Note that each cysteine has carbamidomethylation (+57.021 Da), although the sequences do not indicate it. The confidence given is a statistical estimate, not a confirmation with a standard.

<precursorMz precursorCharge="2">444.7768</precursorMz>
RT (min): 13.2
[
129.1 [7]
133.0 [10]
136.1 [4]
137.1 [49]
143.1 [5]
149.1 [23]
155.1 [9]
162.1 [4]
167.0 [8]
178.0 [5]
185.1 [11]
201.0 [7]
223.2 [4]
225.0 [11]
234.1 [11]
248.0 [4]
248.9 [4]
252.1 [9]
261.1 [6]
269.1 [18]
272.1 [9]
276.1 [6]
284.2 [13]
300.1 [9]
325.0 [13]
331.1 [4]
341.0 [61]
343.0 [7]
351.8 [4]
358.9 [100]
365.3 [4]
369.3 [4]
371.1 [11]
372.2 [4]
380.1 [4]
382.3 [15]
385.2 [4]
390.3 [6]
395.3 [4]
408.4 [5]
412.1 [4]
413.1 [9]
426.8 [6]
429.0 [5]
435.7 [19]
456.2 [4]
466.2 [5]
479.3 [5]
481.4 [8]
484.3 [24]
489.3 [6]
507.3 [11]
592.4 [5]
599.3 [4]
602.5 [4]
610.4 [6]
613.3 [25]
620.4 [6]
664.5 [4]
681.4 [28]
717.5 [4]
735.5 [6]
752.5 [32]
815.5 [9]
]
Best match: K[+8.0142]AAEVLNK[+8.0142]
Chance of being right: 99%
Lower-ranked matches: none close
Mods: a heavy SILAC label on K1 and a heavy SILAC label on K8 | Monoisotopic mass: 887.5411 Da | Error: -2.3 ppm | Explained intensity: 56% | Protein's organism: Homo sapiens | Observed mass: 887.539 Da
Annotated peaks: 137.1 [y1-H2O]; 155.1 [y1]; 252.1 [y2-NH3]; 261.1 [b3-H2O]; 269.1 [y2]; 341.0 [y6++]; 358.9 [b7-H2O++]; 365.3 [y3-NH3]; 382.3 [y3]; 390.3 [b4-H2O]; 435.7 [precursor-H2O++]; 481.4 [y4]; 489.3 [b5-H2O]; 507.3 [b5]; 602.5 [b6-H2O]; 610.4 [y5]; 620.4 [b6]; 664.5 [y6-NH3]; 681.4 [y6]; 717.5 [b7-NH3]; 735.5 [y7-NH3]; 752.5 [y7]

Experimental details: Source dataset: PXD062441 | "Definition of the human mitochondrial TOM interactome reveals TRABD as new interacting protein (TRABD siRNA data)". The specimen is from Homo sapiens. Experimental condition: strain: HEK293 Flp-In T-REx; material: whole cell lysate; medium: SILAC DMEM high glucose with 10% dialyzed FBS; time: 72 h after siRNA transfection; silac mix: TRABD siRNA versus non-targeting siRNA. Cleaved with trypsin. Which instrument and fragmentation? Orbitrap Ascend and HCD. Fragment tolerance: 0.5 m/z.